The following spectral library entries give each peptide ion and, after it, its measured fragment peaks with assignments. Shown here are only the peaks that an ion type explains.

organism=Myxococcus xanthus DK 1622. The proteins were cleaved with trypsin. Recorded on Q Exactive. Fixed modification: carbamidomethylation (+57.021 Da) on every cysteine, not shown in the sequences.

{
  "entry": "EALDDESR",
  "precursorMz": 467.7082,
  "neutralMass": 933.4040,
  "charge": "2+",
  "mz_values": [84.045,86.097,102.056,112.087,158.093,173.093,175.119,183.077,201.087,201.123,229.118,262.151,391.194,506.219,603.231,621.246,734.325],
  "intensity_values": [9,100,10,3,4,13,19,7,9,3,3,11,7,16,3,29,9],
  "ann": ["immonium E-H2O","immonium L/I","a1","immonium R-NH3","y1-NH3","a2","y1","b2-H2O","b2","int LD-CO","int LD","y2","y3","y4","y5-H2O","y5","y6"]
}
Chance of being right: 99%

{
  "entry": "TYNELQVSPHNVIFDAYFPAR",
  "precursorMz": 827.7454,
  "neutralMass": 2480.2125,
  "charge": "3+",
  "mz_values": [175.119,216.098,226.082,235.120,237.124,242.150,244.093,265.119,326.179,343.210,357.177,379.163,448.229,490.280,508.206,653.345,724.379,725.373,773.896,817.401,839.408,922.468,986.474,987.482,1099.555,1109.059,1109.559,1198.629,1312.676,1449.741,1546.777,1633.798],
  "intensity_values": [17,6,7,13,100,11,29,19,8,17,10,7,6,9,9,8,25,26,14,11,11,13,28,29,28,8,13,11,17,6,16,11],
  "ann": ["y1","int NE-CO","int NE-H2O","int PH","a2","int LQ","int NE","b2","y3-NH3","y3","int NEL","b3","int PHNV","y4","b4","y5","y6","y12^2+","y13^2+","y14^2+","y7","y16-NH3^2+","y8","b17-H2O^2+","y9","y19^2+","y19^2+ isotope","y10","y11","y12","y13","y14"]
}
Chance of being right: 99%

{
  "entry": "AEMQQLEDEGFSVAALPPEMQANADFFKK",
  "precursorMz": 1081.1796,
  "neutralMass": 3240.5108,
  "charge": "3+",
  "mz_values": [257.124,260.107,329.184,332.128,334.178,388.168,460.185,569.343,588.246,701.332,713.344,761.872,830.373,869.454,940.485,1131.464,1199.588,1347.563,1365.567,1425.688,1504.744,1505.717,1522.737,1635.815],
  "intensity_values": [9,15,3,8,4,7,7,6,10,10,9,83,7,3,3,4,3,6,3,14,4,4,100,7],
  "ann": ["int QQ","int MQ","int SVAA","b3","y5-NH3^2+","int MQQ","b4","y4","b5","b6","y12^2+","y13^2+","b7","y7","y8","b10","y10","b12-H2O","b12","y12","y13-H2O","y13-NH3","y13","y14"]
}
Chance of being right: 99%

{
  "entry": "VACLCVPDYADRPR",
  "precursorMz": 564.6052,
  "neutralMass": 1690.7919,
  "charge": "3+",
  "mz_values": [133.043,136.076,143.118,171.113,175.119,214.640,232.076,232.111,246.127,260.106,272.172,274.122,312.155,331.143,389.203,428.273,434.153,495.244,544.778,562.215,624.793,681.335,761.351,777.400,796.868,972.452,989.479],
  "intensity_values": [85,67,58,42,40,10,18,38,63,10,23,43,9,33,50,47,24,91,37,16,100,60,56,20,36,26,35],
  "ann": ["immonium C(cam)","immonium Y","a2","b2","y1","y3^2+","int AC","int CV-CO","int CL-CO","int CV","y2","int CL","int VPD","b3","y6^2+","y3","int CLC","y8^2+","y9^2+","int PDYAD","y10^2+","y11^2+","y12^2+","y6","y13^2+","y8-NH3","y8"]
}
Chance of being right: 99%

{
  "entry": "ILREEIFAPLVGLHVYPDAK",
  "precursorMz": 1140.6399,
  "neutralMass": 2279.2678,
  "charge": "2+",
  "mz_values": [213.086,218.150,263.140,333.177,400.196,430.230,575.279,593.294,641.368,669.888,692.362,794.964,829.426,844.500,901.518,926.031,972.560,999.526,1032.068,1067.592,1098.598,1131.633,1132.141,1182.693,1211.665,1281.760,1308.726,1338.786,1379.754,1423.873,1451.865,1526.829,1588.909,1687.988,1851.050],
  "intensity_values": [14,30,55,5,5,100,10,80,14,5,25,53,28,50,14,45,29,14,46,5,10,11,24,5,44,21,25,11,5,12,42,5,22,39,45],
  "ann": ["int PD","y2","int VY","y3","int HVY","y4","y5-H2O","y5","b5","b12^2+","y6","b14^2+","y7","b15^2+","b7","b16^2+","b8","y9","b18^2+","b19^2+","y10","p-H2O^2+","p-NH3^2+","b10","y11","b11","y12","b12","y13","a13","b13","y14","b14","b15","b16"]
}
Chance of being right: 99%